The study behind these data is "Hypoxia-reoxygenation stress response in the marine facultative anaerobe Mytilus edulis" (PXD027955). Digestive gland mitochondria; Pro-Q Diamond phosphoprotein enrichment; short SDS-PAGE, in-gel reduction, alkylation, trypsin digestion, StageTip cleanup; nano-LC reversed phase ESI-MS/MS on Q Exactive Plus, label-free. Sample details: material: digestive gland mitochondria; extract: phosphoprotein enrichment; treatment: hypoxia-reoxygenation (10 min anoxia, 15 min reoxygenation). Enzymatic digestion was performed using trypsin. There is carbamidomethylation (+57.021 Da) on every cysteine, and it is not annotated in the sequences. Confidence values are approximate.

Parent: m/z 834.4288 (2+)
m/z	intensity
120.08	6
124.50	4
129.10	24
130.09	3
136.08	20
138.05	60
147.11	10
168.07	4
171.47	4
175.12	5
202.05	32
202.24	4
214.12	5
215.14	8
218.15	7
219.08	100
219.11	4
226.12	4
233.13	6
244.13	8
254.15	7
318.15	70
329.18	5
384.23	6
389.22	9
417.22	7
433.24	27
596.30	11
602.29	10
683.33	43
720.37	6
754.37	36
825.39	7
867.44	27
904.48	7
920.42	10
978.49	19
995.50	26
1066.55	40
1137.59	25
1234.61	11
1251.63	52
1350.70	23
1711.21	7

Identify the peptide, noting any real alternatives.
AM(+15.99)VVNAAQLASYSQAK (confidence 99%)

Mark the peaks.
y1-H2O: 129.10
y1-NH3: 130.09
Imm-Y: 136.08
y1: 147.11
internal-VN: 214.12
y2: 218.15
b2: 219.08
b3-CH4SO: 254.15
b3: 318.15
y3-NH3: 329.18
internal-VVNA: 384.23
a4: 389.22
b4: 417.22
y4: 433.24
y5: 596.30
b6: 602.29
y6: 683.33
y7: 754.37
y8: 867.44
y9-NH3: 978.49
y9: 995.50
y10: 1066.55
y11: 1137.59
y12-NH3: 1234.61
y12: 1251.63
y13: 1350.70

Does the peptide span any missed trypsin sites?
None present.